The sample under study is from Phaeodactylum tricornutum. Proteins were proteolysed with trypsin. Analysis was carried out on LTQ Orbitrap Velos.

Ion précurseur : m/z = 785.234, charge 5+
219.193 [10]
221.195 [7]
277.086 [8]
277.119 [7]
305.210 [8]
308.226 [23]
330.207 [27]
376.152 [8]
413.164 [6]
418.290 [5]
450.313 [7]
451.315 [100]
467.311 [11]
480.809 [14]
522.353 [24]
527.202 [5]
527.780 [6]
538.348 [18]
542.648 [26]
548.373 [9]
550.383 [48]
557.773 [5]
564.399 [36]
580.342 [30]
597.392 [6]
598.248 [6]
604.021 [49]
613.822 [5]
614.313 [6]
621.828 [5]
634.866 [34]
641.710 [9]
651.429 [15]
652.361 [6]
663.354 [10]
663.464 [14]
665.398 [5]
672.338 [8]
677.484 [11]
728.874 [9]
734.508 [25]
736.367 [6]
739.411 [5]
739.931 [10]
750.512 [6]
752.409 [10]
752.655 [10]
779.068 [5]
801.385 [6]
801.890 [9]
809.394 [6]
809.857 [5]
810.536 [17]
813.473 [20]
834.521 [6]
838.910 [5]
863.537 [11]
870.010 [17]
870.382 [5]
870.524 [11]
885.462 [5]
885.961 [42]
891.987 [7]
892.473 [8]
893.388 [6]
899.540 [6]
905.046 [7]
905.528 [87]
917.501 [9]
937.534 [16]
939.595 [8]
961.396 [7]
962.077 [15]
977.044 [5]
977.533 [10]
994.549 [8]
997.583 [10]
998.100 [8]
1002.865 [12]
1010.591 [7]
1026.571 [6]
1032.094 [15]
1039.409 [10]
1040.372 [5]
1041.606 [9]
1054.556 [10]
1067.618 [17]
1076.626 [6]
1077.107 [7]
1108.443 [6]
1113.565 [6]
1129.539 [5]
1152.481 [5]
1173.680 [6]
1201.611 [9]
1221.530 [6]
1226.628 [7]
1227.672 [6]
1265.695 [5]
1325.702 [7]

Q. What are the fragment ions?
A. {"whole tag": 305.210, "int. PDAE": 413.164, "b1": 418.290, "y1": 451.315, "y2": 550.383, "int. PDAENA": 598.248, "b6^2": 634.866, "y3": 663.464, "b8^2": 739.931, "y4": 810.536, "b9^2": 813.473, "b10^2": 870.010, "y13^2": 885.961, "b11^2": 905.528, "y5": 939.595, "b12^2": 962.077, "b13^2": 997.583, "b14-18^2": 1032.094, "b15-18^2": 1067.618, "b15^2": 1076.626, "y7": 1173.680, "y8-17": 1227.672}

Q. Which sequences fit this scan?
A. (itraq8)-LDDSTK(itraq8)PLFLAIASAPDAENASFEFLVK(itraq8)
Est. probability: 0.99

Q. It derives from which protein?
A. Oxidoreductase FAD/NAD(P)-binding domain-containing protein (PTTT1_LOCUS20174, A0A8J9SUX6), residues 52 to 79.

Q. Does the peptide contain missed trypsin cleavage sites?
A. There are none.

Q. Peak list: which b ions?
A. b1, b6, b8, b9, b10, b11, b12, b13 and b15.

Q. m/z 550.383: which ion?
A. The m/z 550.383 peak is y2, meaning the last 2 residues (VK), charge 1+.